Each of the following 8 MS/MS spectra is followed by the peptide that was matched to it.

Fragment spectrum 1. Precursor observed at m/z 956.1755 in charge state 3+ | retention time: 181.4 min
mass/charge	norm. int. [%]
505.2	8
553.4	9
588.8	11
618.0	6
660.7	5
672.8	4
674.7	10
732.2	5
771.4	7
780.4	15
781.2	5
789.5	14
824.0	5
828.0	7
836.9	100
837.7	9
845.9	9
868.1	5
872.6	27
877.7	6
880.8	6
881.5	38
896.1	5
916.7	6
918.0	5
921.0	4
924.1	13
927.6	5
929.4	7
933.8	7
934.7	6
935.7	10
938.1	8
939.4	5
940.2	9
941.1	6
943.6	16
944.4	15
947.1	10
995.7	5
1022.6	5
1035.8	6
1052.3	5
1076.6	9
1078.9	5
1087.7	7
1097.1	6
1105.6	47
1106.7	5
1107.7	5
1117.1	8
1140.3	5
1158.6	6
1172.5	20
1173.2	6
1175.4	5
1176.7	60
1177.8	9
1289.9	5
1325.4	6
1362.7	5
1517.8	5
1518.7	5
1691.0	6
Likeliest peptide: [+229.1629]-YLSPVSAEGTQGGTIAPMTGTIEK[+229.1629], 0.90
Calculated monoisotopic mass: 2865.5200 Da
Share of listed intensity explained: 56%
Bond coverage: 7 of 23
Residues the ladder does not order: Y1-V5, S6-E8, G9-Q11, G12-T14, P17-M18, T19-K24
Fragment ions: 877.7 [y6]; 1105.6 [y8]; 553.4 [y8^2+]; 1176.7 [y9]; 588.8 [y9^2+]; 1289.9 [y10]; 896.1 [y16^2+]; 789.5 [b5]; 1076.6 [b8]; 1362.7 [b11]; 1691.0 [b15]; 845.9 [b15^2+]; 881.5 [b16^2+]; 995.7 [b18^2+]; 771.4 [b5-H2O]; 780.4 [b14-H2O^2+]; 836.9 [b15-H2O^2+]; 872.6 [b16-H2O^2+]; 1106.7 [y8 M+1]; 1177.8 [y9 M+1]

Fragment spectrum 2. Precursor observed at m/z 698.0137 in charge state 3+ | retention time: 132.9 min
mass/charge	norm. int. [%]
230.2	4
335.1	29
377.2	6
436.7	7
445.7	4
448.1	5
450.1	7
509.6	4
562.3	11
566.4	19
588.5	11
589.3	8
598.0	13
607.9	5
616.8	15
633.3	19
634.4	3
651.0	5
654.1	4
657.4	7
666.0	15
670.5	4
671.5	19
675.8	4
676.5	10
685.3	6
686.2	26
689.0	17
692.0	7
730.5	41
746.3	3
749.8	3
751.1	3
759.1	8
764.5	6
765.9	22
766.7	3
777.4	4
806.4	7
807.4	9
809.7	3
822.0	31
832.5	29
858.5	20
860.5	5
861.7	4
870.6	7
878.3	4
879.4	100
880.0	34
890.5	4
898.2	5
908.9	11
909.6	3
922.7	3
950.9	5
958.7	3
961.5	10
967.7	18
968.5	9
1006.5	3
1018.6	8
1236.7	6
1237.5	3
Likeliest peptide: [+229.1629]-SK[+229.1629]FSASQFWDDC[+57.0215]R, 0.99
Calculated monoisotopic mass: 2091.0250 Da
Share of listed intensity explained: 29%
Bond coverage: 4 of 12
Residues the ladder does not order: S1-S4, A5-Q7, W9-D11, C12-R13
Fragment ions: 335.1 [y2]; 450.1 [y6^2+]; 908.9 [b4]; 598.0 [b7^2+]; 671.5 [b8^2+]; 879.4 [b11^2+]; 822.0 [b3 or b10^2+]

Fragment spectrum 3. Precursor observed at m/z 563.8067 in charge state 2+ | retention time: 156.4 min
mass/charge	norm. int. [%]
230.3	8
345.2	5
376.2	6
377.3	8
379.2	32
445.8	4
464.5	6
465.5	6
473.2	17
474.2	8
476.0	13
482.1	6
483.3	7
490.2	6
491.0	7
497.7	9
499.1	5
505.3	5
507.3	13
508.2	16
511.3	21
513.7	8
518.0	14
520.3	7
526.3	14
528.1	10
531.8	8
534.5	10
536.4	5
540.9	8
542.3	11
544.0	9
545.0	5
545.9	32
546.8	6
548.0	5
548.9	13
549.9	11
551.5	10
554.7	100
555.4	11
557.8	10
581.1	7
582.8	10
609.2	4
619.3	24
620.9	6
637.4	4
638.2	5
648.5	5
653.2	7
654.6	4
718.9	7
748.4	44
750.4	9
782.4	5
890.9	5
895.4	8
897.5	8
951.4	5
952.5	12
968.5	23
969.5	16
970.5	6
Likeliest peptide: [+229.1629]-FLEEFGR, 0.99
Calculated monoisotopic mass: 1125.6021 Da
Share of listed intensity explained: 35%
Bond coverage: 6 of 6
Residues the ladder does not order: none
Fragment ions: 379.2 [y3]; 508.2 [y4]; 637.4 [y5]; 750.4 [y6]; 377.3 [b1]; 748.4 [b4]; 895.4 [b5]; 952.5 [b6]; 619.3 [b3 or y5-H2O]; 554.7 [parent-H2O^2+]

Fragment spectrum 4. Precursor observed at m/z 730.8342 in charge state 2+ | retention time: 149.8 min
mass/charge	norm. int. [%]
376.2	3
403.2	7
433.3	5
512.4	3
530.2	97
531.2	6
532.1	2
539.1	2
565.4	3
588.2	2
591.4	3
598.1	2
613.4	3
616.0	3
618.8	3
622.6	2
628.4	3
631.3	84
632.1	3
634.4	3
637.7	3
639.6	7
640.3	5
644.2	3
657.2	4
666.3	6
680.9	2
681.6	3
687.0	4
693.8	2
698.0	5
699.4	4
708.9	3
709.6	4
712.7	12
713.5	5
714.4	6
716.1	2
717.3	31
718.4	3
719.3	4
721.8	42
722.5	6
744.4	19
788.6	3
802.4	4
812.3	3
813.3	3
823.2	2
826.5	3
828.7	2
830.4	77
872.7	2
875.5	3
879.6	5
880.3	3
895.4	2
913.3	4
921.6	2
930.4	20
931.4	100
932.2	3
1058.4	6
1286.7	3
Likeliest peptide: [+42.0106]-SSDAQWLTPEER, 0.99
Calculated monoisotopic mass: 1459.6579 Da
Share of listed intensity explained: 75%
Bond coverage: 7 of 11
Residues the ladder does not order: S2-A4, E10-R12
Fragment ions: 433.3 [y3]; 530.2 [y4]; 631.3 [y5]; 744.4 [y6]; 930.4 [y7]; 666.3 [y11^2+]; 403.2 [b4]; 717.3 [b6]; 830.4 [b7]; 931.4 [b8]; 812.3 [b7-H2O]; 813.3 [b7-NH3]; 802.4 [a7]; 721.8 [parent-H2O^2+]; 718.4 [b6 M+1]; 932.2 [b8 M+1]

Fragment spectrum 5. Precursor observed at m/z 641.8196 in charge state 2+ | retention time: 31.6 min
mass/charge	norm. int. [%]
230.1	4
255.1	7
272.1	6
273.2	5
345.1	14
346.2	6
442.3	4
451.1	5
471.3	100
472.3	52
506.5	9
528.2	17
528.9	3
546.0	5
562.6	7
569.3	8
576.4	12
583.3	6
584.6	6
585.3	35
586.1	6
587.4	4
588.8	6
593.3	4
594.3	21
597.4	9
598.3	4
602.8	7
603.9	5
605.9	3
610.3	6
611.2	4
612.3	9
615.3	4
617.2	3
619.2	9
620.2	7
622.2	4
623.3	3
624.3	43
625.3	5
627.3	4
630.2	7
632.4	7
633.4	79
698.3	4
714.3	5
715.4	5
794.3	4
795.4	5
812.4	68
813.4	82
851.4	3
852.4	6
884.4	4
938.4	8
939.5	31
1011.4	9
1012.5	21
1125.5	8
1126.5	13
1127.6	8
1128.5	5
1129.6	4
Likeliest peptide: [+229.1629]-DSHQDAQPR, 0.99
Calculated monoisotopic mass: 1281.6265 Da
Share of listed intensity explained: 27%
Bond coverage: 5 of 8
Residues the ladder does not order: Q4-D5, A6-Q7, P8-R9
Fragment ions: 272.1 [y2]; 471.3 [y4]; 714.3 [y6]; 851.4 [y7]; 938.4 [y8]; 345.1 [b1]; 812.4 [b5]; 1011.4 [b7]; 506.5 [b7^2+]; 255.1 [y2-NH3]; 794.3 [b5-H2O]

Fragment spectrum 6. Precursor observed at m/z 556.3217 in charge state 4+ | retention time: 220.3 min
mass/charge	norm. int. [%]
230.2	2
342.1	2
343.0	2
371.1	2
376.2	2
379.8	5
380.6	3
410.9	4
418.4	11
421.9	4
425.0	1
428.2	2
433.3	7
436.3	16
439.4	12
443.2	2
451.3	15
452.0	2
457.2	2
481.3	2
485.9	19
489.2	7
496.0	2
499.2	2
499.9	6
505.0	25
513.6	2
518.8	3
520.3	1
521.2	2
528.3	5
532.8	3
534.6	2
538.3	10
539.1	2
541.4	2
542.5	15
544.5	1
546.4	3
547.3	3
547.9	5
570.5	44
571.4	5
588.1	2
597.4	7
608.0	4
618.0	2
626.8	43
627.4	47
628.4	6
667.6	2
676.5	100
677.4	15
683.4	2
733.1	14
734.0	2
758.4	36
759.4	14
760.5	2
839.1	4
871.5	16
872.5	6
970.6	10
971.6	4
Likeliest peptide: [+229.1629]-LLGNMIVIMMGHHLGK[+229.1629], 0.99
Calculated monoisotopic mass: 2221.2667 Da
Share of listed intensity explained: 80%
Bond coverage: 10 of 15
Residues the ladder does not order: L1-N4, G15-K16
Fragment ions: 433.3 [y2]; 546.4 [y3]; 410.9 [y5^2+]; 439.4 [y6^2+]; 505.0 [y7^2+]; 570.5 [y8^2+]; 626.8 [y9^2+]; 418.4 [y9^3+]; 676.5 [y10^2+]; 451.3 [y10^3+]; 733.1 [y11^2+]; 627.4 [b4]; 758.4 [b5]; 871.5 [b6]; 436.3 [b6^2+]; 970.6 [b7]; 485.9 [b7^2+]; 542.5 [b8^2+]; 608.0 [b9^2+]; 839.1 [b13^2+]; 528.3 [y3-H2O]; 428.2 [a2]; 628.4 [b4 M+1]; 759.4 [b5 M+1]; 872.5 [b6 M+1]; 971.6 [b7 M+1]

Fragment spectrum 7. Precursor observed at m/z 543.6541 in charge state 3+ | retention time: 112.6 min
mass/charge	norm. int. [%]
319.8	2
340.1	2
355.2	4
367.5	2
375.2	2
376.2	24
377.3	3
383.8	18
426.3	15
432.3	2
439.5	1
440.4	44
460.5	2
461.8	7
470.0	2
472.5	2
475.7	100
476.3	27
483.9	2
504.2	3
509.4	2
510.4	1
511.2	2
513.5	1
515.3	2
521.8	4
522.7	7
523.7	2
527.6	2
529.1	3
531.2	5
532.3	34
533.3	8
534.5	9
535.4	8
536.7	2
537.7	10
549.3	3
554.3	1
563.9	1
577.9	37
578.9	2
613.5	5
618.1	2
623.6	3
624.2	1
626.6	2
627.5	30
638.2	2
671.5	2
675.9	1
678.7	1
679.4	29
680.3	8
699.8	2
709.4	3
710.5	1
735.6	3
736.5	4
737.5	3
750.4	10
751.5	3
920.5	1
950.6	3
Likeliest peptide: [+229.1629]-AAHEAGLAFGVK[+229.1629], 0.99
Calculated monoisotopic mass: 1627.9452 Da
Share of listed intensity explained: 70%
Bond coverage: 7 of 11
Residues the ladder does not order: A1-A5
Fragment ions: 376.2 [y1]; 532.3 [y3]; 679.4 [y4]; 750.4 [y5]; 709.4 [b5]; 383.8 [b6^2+]; 440.4 [b7^2+]; 950.6 [b8]; 475.7 [b8^2+]; 549.3 [b9^2+]; 577.9 [b10^2+]; 627.5 [b11^2+]; 515.3 [y3-NH3]; 537.7 [parent-H2O^3+]; 377.3 [y1 M+1]; 533.3 [y3 M+1]; 680.3 [y4 M+1]; 710.5 [b5 M+1]; 751.5 [y5 M+1]

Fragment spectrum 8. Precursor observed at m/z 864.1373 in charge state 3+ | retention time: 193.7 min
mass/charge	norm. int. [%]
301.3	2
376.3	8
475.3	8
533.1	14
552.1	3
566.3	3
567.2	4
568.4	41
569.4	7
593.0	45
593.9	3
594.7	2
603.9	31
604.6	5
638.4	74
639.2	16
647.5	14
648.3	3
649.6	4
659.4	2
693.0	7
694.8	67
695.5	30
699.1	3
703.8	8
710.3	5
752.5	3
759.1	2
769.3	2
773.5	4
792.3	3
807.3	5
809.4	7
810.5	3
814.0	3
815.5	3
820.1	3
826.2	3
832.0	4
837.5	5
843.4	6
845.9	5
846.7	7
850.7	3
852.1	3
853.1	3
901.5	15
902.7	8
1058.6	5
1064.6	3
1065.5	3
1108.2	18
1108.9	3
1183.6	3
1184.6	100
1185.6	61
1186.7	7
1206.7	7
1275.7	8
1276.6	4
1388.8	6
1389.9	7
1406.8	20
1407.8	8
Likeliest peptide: [+229.1629]-AIETYQEAASLPDAPTDLVK[+229.1629], 0.99
Calculated monoisotopic mass: 2589.3943 Da
Share of listed intensity explained: 77%
Bond coverage: 11 of 19
Residues the ladder does not order: I2-Y5, Q6-E7, D13-A14, P15-L18
Fragment ions: 376.3 [y1]; 475.3 [y2]; 901.5 [y6]; 1184.6 [y9]; 593.0 [y9^2+]; 649.6 [y10^2+]; 693.0 [y11^2+]; 301.3 [b1]; 807.3 [b5]; 1064.6 [b7]; 533.1 [b7^2+]; 568.4 [b8^2+]; 1206.7 [b9]; 603.9 [b9^2+]; 647.5 [b10^2+]; 1406.8 [b11]; 752.5 [b12^2+]; 1058.6 [b18^2+]; 1108.2 [b19^2+]; 1275.7 [b10-H2O]; 638.4 [b10-H2O^2+]; 1388.8 [b11-H2O]; 694.8 [b11-H2O^2+]; 902.7 [y6 M+1]; 1065.5 [b7 M+1]; 1185.6 [y9 M+1]; 1389.9 [b11-H2O M+1]; 1407.8 [b11 M+1]

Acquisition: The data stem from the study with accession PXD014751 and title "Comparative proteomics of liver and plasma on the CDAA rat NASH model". The sample comes from Rattus norvegicus. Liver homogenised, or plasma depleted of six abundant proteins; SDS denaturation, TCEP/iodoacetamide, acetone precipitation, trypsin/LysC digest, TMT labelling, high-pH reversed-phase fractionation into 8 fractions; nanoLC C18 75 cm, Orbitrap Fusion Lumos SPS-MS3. The digest was prepared with trypsin. Mass spectrometer Orbitrap Fusion Lumos, fragmentation CID. Fragment tolerance: 0.5 m/z.